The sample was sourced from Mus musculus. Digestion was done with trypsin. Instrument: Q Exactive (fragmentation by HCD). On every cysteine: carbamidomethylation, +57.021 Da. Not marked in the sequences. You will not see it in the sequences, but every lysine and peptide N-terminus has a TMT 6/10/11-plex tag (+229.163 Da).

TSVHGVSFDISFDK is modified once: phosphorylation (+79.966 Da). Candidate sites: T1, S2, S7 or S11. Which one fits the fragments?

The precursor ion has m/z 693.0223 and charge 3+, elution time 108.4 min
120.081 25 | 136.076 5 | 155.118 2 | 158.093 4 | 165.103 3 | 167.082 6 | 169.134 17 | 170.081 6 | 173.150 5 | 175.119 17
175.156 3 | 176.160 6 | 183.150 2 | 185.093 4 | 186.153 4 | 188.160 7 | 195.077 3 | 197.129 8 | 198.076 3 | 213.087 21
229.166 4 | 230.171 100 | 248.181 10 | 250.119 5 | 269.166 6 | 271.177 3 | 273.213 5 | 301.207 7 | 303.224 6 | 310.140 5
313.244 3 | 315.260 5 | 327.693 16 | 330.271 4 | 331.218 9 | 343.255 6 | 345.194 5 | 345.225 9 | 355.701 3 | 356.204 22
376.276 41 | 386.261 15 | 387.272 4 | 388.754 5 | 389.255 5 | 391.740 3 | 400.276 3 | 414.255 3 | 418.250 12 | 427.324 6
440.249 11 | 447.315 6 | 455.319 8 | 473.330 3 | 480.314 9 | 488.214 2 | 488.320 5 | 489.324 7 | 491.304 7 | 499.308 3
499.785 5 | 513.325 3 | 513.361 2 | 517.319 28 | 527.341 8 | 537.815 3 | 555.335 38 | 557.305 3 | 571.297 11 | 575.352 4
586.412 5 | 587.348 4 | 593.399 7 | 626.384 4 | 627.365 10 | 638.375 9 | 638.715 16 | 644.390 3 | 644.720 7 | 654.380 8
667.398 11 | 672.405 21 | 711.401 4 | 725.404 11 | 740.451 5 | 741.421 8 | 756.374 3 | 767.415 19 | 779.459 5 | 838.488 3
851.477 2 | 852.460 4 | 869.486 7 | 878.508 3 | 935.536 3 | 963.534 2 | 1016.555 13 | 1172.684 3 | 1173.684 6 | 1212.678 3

The observation of y(4) at 725.404 and y(5) at 838.488 is consistent with S7 and inconsistent with S11. Compatible with b(4)++ at 327.693, b(5)++ at 356.204 and b(3) at 517.319: S7. Not compatible: S2. The ion evidence from b(4)++ at 327.693, b(5)++ at 356.204 and b(3) at 517.319 matches a modified S7 and not a modification on T1. The modification is on S7: TSVHGVS(ph)FDISFDK.

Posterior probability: 99%
Interpreted peaks: 230.17 cleaved tag | 376.28 y(1) | 517.32 b(3) | 120.08 imm(F) | 356.20 b(5)++ | 327.69 b(4)++ | 418.25 b(2) | 571.30 b(9)-H3PO4++ | 440.25 b(7)-H3PO4++ | 725.40 y(4) | 638.38 y(3) | 331.22 b(1) | 654.38 b(4) | 489.32 a(3) | 491.30 y(2) | 303.22 a(1) | 626.38 a(4) | 711.40 b(5) | 838.49 y(5) | 499.31 b(3)-H2O